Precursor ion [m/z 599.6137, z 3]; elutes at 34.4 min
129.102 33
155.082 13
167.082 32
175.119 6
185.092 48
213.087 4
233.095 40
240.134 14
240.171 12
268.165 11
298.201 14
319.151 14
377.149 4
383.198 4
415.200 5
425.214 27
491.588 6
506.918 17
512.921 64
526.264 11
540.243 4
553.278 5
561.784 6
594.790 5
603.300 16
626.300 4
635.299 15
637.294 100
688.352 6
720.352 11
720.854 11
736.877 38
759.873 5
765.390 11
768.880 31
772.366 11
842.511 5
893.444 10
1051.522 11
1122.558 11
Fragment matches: y1 +R = 175.119; y3 +YS = 425.214; y4 +D = 540.243; y5 +P = 637.294; y5^2 = 319.151; y6 +K = 765.390; y6^2 = 383.198; y7 +Q = 893.444; y9 +GT = 1051.522; y9^2 = 526.264; y10 +A = 1122.558; y10^2 = 561.784; y11^2 +M[+15.9949] = 635.299; y13^2 +GI = 720.352; y14^2 +P = 768.880; y14^3 = 512.921; y11-CH4SO^2 = 603.300; y11-H2O^2 = 626.300; y13-CH4SO^2 = 688.352; y14-CH4SO^2 = 736.877; y14-H2O^2 = 759.873; a2 = 233.095; internal PG = 155.082; internal PD-CO = 185.092; internal PD = 213.087; internal PGI = 268.165; internal M[+15.9949]AGT = 377.149; internal PGIM[+15.9949] = 415.200; y13^2 iso1 = 720.854
Rank 1: EMPGIM[+15.9949]AGTQKPDYSR, 0.99
Mods: oxidation on M6 | Elemental formula: C75H121N21O26S2 | Calculated mass: 1795.8233 Da | Explained intensity: 78% | Backbone bonds with an ion: 11 of 15 | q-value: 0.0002 | Protein: K(+)-insensitive pyrophosphate-energized proton pump (hppA, A0A2K8U2T9) | Position in protein: 538-553 | Species: Candidatus Thiodictyon

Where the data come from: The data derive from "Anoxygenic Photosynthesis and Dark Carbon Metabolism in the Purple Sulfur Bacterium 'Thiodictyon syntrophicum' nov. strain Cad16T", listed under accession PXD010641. This one is from Candidatus Thiodictyon syntrophicum str. Cad16. Purple sulfur bacterium str. Cad16T cultures were incubated in dialysis bags in the Lake Cadagno chemocline for three months. Samples were taken during day (light) and night (dark) to compare the proteome by label-free quantitative proteomics. The sample: strain: Cad16T; genome: GCA_002813775.1; material: cells from in situ dialysis bag culture; medium: autotrophic Pfennig's medium II; setting: Lake Cadagno chemocline, in situ. Proteolysis: trypsin. The fragmentation method was HCD, and the measurements were made on Q Exactive.